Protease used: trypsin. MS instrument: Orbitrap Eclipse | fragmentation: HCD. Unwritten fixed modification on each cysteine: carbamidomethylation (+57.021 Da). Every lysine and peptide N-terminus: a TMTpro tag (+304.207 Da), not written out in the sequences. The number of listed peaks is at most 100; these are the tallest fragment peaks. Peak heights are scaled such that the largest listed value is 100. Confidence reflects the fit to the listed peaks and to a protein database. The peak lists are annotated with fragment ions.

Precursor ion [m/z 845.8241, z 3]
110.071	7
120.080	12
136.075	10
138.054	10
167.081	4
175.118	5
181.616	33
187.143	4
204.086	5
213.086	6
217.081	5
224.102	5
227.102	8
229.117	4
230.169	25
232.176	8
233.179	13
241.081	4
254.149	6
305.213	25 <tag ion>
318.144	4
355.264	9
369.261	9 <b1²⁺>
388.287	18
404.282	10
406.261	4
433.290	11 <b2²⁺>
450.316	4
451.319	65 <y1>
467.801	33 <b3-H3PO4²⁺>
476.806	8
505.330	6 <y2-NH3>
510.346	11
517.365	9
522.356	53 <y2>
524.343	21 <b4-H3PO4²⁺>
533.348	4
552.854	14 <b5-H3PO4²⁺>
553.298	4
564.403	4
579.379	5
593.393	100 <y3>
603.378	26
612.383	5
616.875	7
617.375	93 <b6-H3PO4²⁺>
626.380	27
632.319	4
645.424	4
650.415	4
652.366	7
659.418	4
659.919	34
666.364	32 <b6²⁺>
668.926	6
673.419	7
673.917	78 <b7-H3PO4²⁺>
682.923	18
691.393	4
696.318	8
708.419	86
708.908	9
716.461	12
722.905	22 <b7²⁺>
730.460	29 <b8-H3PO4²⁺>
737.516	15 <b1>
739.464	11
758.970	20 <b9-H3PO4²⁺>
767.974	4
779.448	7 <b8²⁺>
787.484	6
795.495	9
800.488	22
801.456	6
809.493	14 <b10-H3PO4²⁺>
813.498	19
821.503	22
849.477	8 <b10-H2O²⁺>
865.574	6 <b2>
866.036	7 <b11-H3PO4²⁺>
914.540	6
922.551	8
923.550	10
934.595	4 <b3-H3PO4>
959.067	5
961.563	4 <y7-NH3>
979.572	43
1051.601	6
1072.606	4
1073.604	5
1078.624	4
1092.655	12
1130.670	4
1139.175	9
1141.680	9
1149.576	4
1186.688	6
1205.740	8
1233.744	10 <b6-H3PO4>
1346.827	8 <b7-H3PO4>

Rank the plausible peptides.
1) KQS[Phospho]LGELIGTLNAAK - fairly confident

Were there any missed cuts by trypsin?
1 left uncut: after K1.

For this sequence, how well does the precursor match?
The calculated m/z is 845.8291, so the error is -5.9 ppm.

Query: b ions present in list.
b1, b2, b6, b7 and b8.

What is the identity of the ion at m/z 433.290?
Ion: b2²⁺. m/z: 433.290. Corresponds to the first 2 residues (KQ), charge 2+.